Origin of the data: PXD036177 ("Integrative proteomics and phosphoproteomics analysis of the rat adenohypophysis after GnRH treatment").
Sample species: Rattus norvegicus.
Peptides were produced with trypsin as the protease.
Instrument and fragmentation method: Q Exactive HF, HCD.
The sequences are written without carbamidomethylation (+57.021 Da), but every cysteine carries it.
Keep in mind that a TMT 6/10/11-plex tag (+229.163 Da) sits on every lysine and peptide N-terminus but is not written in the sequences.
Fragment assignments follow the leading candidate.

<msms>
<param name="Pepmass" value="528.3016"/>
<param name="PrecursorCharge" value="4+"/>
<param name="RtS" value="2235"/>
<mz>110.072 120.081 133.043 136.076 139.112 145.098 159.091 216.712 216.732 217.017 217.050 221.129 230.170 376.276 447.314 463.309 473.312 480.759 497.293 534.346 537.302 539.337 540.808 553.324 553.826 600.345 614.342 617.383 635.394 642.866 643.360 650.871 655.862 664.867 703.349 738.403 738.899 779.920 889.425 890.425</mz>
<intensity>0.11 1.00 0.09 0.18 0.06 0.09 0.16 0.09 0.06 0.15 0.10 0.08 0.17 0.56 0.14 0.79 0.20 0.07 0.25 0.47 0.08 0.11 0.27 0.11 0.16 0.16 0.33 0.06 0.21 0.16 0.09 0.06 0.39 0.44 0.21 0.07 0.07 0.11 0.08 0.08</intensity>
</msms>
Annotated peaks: 376.276 [y1 +K], 463.309 [y2 +S], 534.346 [y3 +A], 635.394 [y4 +T], 497.293 [b4²⁺], 540.808 [b5²⁺ +S], 614.342 [b6²⁺ +F], 664.867 [b7²⁺ +T], 738.403 [b8²⁺ +F], 617.383 [y4-H2O], 655.862 [b7-H2O²⁺], 779.920 [b9-H2O²⁺], 120.081 [F immonium], 136.076 [Y immonium], 230.170 [cleaved tag], 738.899 [b8²⁺ iso1]
Matches:
#1 KQYDSFTFTASK (99%)
Chemical formula: C89[13C]12H155N18[15N]3O27; Calculated mass: 2109.1715 Da; Precursor mass error: +2.7 ppm; Explained intensity: 67%; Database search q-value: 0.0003; Residues whose order the peaks leave open: K1-D4